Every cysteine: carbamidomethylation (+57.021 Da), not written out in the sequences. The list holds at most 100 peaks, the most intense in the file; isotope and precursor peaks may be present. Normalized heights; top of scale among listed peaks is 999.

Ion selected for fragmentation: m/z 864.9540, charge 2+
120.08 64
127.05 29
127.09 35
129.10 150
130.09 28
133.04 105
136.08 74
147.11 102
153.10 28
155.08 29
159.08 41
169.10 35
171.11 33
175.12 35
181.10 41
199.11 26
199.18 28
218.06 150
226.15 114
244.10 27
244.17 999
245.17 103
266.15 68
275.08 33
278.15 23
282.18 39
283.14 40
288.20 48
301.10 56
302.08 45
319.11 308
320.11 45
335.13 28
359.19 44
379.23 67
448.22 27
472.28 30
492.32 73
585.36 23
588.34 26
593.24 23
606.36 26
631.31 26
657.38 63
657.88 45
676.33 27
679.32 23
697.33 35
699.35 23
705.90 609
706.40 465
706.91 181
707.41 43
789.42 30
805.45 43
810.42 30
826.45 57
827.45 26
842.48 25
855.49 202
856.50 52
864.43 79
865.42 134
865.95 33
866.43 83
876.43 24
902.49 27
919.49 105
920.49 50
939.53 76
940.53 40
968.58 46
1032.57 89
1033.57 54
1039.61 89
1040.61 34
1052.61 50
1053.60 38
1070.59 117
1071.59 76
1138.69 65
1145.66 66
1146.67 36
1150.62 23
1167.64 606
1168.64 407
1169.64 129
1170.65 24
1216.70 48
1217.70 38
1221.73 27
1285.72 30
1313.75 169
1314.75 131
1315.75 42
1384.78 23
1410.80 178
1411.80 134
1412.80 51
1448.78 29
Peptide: CGTPPALINGYILDPK, 99%
Molecular formula: C78H125N19O23S | Share of listed intensity explained: 63% | Cleavages seen: 13 of 15 | Protein match: Complement component C7 (c7a, A0A8C4FDD5) | Protein positions: 614-629 | Species: Dicentrarchus labrax | Neutral mass: 1727.893 Da | Order not fixed by the main ion series: C1-G2, G10-Y11
Annotated peaks:
147.11,y1+
244.17,y2+
359.19,y3+
472.28,y4+
585.36,y5+
805.45,y7+
919.49,y8+
1032.57,y9+
1145.66,y10+
1216.70,y11+
1313.75,y12+
657.38,y12++
1410.80,y13+
705.90,y13++
218.06,b2+
319.11,b3+
697.33,b7+
810.42,b8+
129.10,y1-H2O+
130.09,y1-NH3+
226.15,y2-H2O+
301.10,b3-H2O+
679.32,b7-H2O+
133.04,a1+
159.08,int GT
169.10,int PA
171.11,int TP-CO
181.10,int TP-H2O
199.11,int TP
266.15,int PPA
282.18,int PAL
335.13,int NGY
379.23,int PPAL
448.22,int INGY
492.32,int PPALI
606.36,int PPALIN
136.08,imm(Y)
245.17,y2+ isotope
320.11,b3+ isotope
657.88,y12++ isotope
706.40,y13++ isotope
706.91,y13++ 2nd isotope
707.41,y13++ 3rd isotope
920.49,y8+ isotope
1033.57,y9+ isotope
1146.67,y10+ isotope
1217.70,y11+ isotope
1314.75,y12+ isotope
1315.75,y12+ 2nd isotope
1411.80,y13+ isotope
1412.80,y13+ 2nd isotope

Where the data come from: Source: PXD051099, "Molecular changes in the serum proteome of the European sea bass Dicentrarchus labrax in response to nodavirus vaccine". Biological source: Dicentrarchus labrax. The sample: material: blood serum. Enzymatic digestion was performed using trypsin. The instrument was Orbitrap Exploris 480.